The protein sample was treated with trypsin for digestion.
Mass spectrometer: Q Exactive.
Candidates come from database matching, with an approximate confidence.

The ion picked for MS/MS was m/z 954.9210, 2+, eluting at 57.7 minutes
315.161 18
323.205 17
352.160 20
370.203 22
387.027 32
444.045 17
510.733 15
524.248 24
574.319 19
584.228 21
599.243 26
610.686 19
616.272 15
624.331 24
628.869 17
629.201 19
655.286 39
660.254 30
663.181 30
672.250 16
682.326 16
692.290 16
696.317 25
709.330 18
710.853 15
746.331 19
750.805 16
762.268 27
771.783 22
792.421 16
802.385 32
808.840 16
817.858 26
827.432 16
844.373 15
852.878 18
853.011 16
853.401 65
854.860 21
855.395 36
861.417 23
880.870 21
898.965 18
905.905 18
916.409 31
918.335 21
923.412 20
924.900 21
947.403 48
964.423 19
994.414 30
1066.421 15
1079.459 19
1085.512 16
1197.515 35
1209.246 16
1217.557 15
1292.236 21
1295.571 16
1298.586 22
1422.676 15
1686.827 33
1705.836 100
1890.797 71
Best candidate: MPGTQTPAPAEDPHSGC(cam)R [60%]
Precursor neutral mass: 1907.827 Da
Fragment matches: 599.24: b6-NH3+; 616.27: b6+; 880.87: y17-NH3++